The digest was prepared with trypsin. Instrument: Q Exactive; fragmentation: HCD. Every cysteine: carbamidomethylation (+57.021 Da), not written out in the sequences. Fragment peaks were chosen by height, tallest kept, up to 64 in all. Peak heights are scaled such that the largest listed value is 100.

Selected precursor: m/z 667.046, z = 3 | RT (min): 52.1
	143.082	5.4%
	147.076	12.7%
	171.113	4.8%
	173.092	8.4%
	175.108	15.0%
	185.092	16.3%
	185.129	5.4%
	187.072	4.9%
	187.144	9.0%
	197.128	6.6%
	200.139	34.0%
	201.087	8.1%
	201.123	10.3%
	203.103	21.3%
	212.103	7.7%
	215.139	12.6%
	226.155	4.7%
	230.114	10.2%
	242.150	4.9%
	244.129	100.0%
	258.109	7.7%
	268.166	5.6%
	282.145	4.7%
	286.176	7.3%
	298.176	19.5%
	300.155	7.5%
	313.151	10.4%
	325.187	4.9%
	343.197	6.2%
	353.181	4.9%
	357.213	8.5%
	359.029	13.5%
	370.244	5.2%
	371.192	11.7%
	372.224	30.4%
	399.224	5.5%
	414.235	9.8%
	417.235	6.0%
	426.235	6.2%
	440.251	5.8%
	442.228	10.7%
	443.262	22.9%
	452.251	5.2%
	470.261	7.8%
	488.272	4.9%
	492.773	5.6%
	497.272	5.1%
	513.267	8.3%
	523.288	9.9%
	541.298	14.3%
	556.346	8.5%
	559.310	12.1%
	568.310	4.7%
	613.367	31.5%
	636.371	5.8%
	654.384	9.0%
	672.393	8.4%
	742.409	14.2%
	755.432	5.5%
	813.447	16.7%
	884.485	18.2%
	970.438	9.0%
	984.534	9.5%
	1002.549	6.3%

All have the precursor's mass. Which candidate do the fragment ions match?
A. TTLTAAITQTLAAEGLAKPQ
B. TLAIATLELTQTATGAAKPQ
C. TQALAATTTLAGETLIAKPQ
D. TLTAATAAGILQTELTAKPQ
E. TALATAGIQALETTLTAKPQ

(A)
Matched b and y ions per candidate: 15 for A, 6 for B, 7 for C, 6 for D and 7 for E.

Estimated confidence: almost certain
Marked peaks: 143.082 = int AA; 147.076 = y1; 171.113 = int GL; 173.092 = int TA; 175.108 = a2; 185.092 = b2-H2O; 185.129 = int AI; 187.072 = int EG; 187.144 = int TL-CO; 197.128 = int TL-H2O; 200.139 = int AK; 201.087 = int AE; 203.103 = b2; 212.103 = int TQ-H2O; 215.139 = int TL; 226.155 = int KP; 230.114 = int TQ; 242.150 = int GLA; 244.129 = y2; 258.109 = int AEG; 268.166 = int LTA-H2O; 282.145 = int EGL-H2O; 286.176 = int LTA; 298.176 = b3-H2O; 300.155 = int EGL; 325.187 = int ITQ-H2O; 343.197 = int ITQ; 357.213 = int LTAA; 370.244 = int GLAK; 371.192 = int AEGL; 372.224 = y3; 399.224 = b4-H2O; 414.235 = int AITQ; 417.235 = b4; 426.235 = y4-NH3; 443.262 = y4; 470.261 = b5-H2O; 488.272 = b5; 541.298 = b6-H2O; 556.346 = y5; 559.310 = b6; 613.367 = y6; 654.384 = b7-H2O; 672.393 = b7; 742.409 = y7; 755.432 = b8-H2O; 813.447 = y8; 884.485 = y9; 984.534 = b10-H2O; 1002.549 = b10